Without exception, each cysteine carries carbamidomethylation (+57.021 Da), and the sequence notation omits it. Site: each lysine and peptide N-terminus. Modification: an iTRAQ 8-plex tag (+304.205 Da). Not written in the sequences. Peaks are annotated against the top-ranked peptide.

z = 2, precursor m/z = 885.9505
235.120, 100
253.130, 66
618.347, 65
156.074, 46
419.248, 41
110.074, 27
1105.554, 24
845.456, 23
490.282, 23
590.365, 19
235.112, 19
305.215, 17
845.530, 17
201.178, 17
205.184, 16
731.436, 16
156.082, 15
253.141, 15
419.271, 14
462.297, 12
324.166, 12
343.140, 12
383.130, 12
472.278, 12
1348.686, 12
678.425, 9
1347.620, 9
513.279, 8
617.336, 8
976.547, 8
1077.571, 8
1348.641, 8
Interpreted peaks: y1 at 156.07, y2 at 253.13, y3 at 324.17, b1 at 419.25, b2 at 490.28, b3 at 618.35, b4 at 731.44, b7 at 1105.55, b9 at 1348.64, y2-H2O at 235.12, b2-H2O at 472.28, a2 at 462.30, a3 at 590.37, immonium H at 110.07
Interpretation: NAQLNMEQDVAPH
Estimated probability: 99%
Elemental formula: C67[13C]7H119N22[15N]O25S; Calculated monoisotopic mass: 1769.8673 Da; Error: +10.8 ppm; Bond coverage: 9 of 12; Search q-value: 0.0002; From protein: Nicotinamide phosphoribosyltransferase (Nampt, Q80Z29); Residues whose order the peaks leave open: N5-E7, Q8-D9

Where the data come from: The sample comes from Rattus norvegicus. Sample details: strain: Sprague-Dawley; material: whole brain tissue; time: 24 h after surgery; mixed groups: cecal ligation and puncture sepsis and sham surgery. Proteins were cut into peptides with trypsin. Tandem mass spectra were obtained on TripleTOF 5600.